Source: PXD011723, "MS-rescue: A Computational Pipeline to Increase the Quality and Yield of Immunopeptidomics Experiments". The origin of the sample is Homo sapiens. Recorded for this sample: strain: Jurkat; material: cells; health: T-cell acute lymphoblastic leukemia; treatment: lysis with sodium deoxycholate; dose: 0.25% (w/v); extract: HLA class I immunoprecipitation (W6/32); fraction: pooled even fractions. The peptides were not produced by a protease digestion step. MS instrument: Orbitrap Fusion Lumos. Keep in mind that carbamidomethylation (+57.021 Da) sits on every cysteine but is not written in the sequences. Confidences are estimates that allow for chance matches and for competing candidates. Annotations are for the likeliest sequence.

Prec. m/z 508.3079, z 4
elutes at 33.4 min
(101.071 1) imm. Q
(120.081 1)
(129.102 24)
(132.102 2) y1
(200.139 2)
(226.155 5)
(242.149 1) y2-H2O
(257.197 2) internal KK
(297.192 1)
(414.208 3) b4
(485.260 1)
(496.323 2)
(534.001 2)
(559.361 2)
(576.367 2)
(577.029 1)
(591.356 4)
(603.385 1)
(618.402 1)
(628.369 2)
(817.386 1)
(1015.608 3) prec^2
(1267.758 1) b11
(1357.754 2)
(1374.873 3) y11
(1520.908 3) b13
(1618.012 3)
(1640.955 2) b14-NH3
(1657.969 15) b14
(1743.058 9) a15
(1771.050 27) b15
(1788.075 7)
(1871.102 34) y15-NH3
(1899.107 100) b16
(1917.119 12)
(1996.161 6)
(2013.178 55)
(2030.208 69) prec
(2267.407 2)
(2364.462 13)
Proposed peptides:
1. AARDNKKTRIIPRHLQL (90%)
PTMs: none
Formula: C88H156N32O23
Monoisotopic mass: 2029.2021 Da
Precursor mass error: +0.2 ppm
Intensity explained: 64%
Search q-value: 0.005
Measured neutral mass: 2029.202 Da